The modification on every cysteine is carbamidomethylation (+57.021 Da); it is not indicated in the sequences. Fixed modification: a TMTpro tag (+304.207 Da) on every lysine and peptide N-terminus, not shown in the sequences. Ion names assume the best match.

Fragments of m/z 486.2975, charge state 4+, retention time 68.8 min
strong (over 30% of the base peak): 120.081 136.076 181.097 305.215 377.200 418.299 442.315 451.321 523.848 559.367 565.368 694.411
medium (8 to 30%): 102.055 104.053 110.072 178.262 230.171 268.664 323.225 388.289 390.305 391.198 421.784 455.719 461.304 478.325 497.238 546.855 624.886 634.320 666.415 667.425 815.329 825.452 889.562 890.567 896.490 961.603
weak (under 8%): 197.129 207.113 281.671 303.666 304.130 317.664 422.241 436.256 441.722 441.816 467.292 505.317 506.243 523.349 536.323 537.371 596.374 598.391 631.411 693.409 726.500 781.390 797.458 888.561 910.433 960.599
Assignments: [(451.32, "y1 +K"), (442.32, "y2^2 +K"), (523.85, "y3^2 +Y"), (559.37, "y4^2 +A"), (624.89, "y5^2 +M"), (418.30, "b1 +L"), (565.37, "b2 +F"), (694.41, "b3 +E"), (825.45, "b4 +M"), (896.49, "b5 +A"), (390.31, "a1"), (537.37, "a2"), (666.42, "a3"), (797.46, "a4"), (596.37, "int(YK)"), (102.06, "imm(E)"), (104.05, "imm(M)"), (120.08, "imm(F)"), (136.08, "imm(Y)"), (305.22, "cleaved tag")]
Likeliest peptide: LFEMAYKK
Reliability: very high, 99%
Modifications: only the fixed ones
Formula: C73[13C]21H151N13[15N]6O21S
Precursor error: +1.5 ppm
Bond coverage: 7 of 7
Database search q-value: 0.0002
Source protein: Stress-70 protein, mitochondrial (Hspa9, P38647)
Residues: 647-654
Order taken from the database: none

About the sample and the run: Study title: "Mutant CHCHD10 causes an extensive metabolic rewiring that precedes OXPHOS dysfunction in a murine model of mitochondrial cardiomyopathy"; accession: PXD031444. Sample origin: Mus musculus. The sample: material: heart. Enzyme: trypsin. The fragmentation method was HCD, and the measurements were made on Orbitrap Fusion Lumos.